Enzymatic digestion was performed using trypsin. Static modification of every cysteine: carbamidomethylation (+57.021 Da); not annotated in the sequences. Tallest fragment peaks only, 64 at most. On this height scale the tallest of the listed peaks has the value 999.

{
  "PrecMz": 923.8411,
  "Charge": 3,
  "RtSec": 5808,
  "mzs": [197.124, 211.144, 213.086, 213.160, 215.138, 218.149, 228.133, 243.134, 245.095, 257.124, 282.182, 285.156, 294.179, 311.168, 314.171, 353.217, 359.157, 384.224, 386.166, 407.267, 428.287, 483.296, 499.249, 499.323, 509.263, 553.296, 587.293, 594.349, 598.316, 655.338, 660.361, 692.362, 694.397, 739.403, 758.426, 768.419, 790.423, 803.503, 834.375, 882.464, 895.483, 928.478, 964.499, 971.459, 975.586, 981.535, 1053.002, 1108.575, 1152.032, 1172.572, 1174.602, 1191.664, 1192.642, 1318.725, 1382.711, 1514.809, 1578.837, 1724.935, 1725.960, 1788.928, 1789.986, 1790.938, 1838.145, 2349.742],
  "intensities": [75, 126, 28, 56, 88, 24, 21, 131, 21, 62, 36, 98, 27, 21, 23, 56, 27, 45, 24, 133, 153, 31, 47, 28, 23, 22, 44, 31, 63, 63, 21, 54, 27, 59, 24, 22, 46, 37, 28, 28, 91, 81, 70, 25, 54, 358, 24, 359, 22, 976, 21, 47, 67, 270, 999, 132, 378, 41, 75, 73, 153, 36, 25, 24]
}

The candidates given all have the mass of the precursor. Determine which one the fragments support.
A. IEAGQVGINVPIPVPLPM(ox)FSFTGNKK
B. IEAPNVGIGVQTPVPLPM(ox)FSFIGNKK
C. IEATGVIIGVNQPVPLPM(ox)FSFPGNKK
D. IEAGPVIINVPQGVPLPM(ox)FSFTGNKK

Selected: A, IEAGQVGINVPIPVPLPM(ox)FSFTGNKK. How many b and y ions match? 14 for A, 2 for B, 3 for C and 7 for D.

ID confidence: high
Matched peaks: 211.144 is internal PI, 215.138 is a2, 228.133 is internal QV, 243.134 is b2, 245.095 is internal PM(ox), 257.124 is internal AGQ, 285.156 is internal GQV, 294.179 is internal PVP, 311.168 is internal NVP, 314.171 is b3, 384.224 is internal VGIN, 386.166 is internal EAGQ, 407.267 is internal VPIP, 499.249 is b5, 598.316 is b6, 655.338 is b7, 694.397 is y6, 768.419 is b8, 882.464 is b9, 928.478 is y8, 964.499 is b10-NH3, 981.535 is b10, 1108.575 is y10-CH4SO, 1172.572 is y10, 1191.664 is b12, 1382.711 is y12, 1578.837 is y14